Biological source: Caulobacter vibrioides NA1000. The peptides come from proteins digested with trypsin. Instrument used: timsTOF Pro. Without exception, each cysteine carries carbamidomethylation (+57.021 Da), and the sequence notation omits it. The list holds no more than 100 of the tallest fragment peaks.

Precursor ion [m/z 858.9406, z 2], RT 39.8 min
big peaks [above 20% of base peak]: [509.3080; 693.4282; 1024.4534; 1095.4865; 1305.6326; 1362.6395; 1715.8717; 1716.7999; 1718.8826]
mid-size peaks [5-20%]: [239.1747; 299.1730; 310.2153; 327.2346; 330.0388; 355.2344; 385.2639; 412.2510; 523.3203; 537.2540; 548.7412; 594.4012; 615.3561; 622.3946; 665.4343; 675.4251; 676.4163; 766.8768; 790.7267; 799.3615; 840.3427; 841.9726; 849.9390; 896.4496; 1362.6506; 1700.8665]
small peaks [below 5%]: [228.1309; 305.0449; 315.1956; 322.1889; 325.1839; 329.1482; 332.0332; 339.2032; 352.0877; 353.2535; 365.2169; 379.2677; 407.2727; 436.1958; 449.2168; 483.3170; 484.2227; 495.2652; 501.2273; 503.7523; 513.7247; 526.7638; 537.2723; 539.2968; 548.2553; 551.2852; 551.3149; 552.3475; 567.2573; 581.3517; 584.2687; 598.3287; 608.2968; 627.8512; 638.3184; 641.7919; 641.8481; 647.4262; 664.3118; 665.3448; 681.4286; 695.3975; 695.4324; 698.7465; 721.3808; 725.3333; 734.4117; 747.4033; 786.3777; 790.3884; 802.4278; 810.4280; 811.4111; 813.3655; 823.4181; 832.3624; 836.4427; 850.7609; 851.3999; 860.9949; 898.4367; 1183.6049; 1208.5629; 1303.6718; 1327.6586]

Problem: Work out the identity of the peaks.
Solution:
  322.19 y2
  551.29 y5
  638.32 y6
  1024.45 y9
  1095.49 y10
  548.26 y10++
  1208.56 y11
  1305.63 y12
  1362.65 y13
  766.88 y15++
  823.42 y16++
  355.23 b4
  412.25 b5
  509.31 b6
  622.39 b7
  693.43 b8
  675.43 b8-H2O
  594.40 a7
  665.43 a8
  849.94 parent-H2O++
  325.18 GLGP internal
  339.20 GPLA internal

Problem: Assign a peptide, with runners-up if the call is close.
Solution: ALGLGPLAPECSSAAFR
Estimated probability: 0.99

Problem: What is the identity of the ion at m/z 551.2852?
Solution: m/z 551.2852 is y5: the last 5 residues (SAAFR), charge 1+.

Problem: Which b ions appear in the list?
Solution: b4, b5, b6, b7 and b8.

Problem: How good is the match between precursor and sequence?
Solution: The m/z calculates to 858.9405, so the error is +0.1 ppm.

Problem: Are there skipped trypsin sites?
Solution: There are none.